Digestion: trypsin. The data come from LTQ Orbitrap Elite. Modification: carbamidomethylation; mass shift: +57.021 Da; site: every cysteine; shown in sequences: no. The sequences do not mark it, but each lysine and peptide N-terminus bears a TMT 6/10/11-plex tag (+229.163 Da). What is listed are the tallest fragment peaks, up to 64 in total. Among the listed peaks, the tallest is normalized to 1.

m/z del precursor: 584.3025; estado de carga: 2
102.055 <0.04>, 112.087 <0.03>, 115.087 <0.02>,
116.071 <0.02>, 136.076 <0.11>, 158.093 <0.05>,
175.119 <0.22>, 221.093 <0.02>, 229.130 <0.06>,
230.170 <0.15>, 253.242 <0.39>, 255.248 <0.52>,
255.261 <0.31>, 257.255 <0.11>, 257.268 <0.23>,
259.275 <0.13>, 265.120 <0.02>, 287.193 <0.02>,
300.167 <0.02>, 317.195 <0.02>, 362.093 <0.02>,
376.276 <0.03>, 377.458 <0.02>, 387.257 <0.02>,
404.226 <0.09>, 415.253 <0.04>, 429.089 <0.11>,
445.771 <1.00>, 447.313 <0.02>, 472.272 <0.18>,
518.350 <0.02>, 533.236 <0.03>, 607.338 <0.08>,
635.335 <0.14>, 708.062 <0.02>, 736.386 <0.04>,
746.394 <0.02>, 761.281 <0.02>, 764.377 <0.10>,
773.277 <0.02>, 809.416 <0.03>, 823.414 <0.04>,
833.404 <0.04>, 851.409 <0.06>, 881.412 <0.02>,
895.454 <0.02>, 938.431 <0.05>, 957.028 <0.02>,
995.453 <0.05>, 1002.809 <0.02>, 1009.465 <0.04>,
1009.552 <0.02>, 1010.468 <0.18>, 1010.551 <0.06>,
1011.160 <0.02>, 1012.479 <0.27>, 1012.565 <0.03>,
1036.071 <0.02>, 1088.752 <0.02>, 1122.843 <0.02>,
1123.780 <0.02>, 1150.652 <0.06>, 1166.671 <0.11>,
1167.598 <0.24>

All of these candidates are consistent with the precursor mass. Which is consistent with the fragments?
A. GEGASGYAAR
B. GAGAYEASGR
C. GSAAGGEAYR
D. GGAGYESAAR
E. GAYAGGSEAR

It's D: GGAGYESAAR.

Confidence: 99%
Interpreted peaks: 175.119 y1, 317.195 y3, 404.226 y4, 881.412 y9, 287.193 b1, 415.253 b3, 472.272 b4, 635.335 b5, 764.377 b6, 851.409 b7, 158.093 y1-NH3, 229.130 y2-NH3, 300.167 y3-NH3, 833.404 b7-H2O, 387.257 a3, 607.338 a5, 736.386 a6, 823.414 a7, 1167.598 precursor, 102.055 imm E, 112.087 imm R-NH3, 136.076 imm Y, 230.170 intact tag